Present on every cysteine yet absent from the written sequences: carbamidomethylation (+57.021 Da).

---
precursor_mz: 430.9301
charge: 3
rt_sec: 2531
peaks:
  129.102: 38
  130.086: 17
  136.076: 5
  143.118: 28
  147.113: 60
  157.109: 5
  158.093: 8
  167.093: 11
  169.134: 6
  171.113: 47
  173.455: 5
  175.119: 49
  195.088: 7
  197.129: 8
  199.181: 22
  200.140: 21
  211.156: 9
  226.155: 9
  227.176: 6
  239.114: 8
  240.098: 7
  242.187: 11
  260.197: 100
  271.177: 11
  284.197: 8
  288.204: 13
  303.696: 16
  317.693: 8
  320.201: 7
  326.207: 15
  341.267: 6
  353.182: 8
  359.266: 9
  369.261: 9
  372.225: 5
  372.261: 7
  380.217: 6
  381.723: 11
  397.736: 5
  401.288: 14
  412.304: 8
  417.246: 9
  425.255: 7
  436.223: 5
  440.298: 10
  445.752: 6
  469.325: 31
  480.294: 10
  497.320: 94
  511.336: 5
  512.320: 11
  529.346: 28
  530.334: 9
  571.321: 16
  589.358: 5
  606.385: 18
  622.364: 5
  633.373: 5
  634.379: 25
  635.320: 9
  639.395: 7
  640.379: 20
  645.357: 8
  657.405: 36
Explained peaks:
157.109 → y1-H2O
158.093 → y1-NH3
175.119 → y1
271.177 → y2-NH3
284.197 → int(VIA)
288.204 → y2
317.693 → b6 2+
341.267 → a3
369.261 → b3
381.723 → b7 2+
397.736 → y6 2+
401.288 → y3
412.304 → a4
425.255 → precursor-NH3 3+
440.298 → b4
445.752 → b8 2+
469.325 → a5
480.294 → b5-NH3
497.320 → b5
511.336 → y4-H2O
512.320 → y4-NH3
529.346 → y4
606.385 → a6
634.379 → b6
640.379 → y5-NH3
657.405 → y5
Match: RVIAGHQQLLR
Probability correct: 0.99
PTMs: none | Calculated mass: 1289.7680 Da | Error: +0.3 ppm | Explained intensity: 44% | From protein: Bifunctional protein RfaE, domain I (rfaE, D5RFR1) | Protein positions: 109-119 | Organism: Fusobacterium nucleatum | Neutral mass: 1289.768 Da | Stretches of unproven order: R1-I3

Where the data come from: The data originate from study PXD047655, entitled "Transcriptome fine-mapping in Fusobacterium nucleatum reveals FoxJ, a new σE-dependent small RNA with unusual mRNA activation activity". Sample origin: Fusobacterium nucleatum subsp. nucleatum ATCC 23726. Conditions of this sample: strain: ATCC 23726; material: cells; genome: NZ_CP028109.1. The proteins underwent trypsin digestion. The peptide ions were fragmented by HCD; the mass spectrometer was Orbitrap Fusion.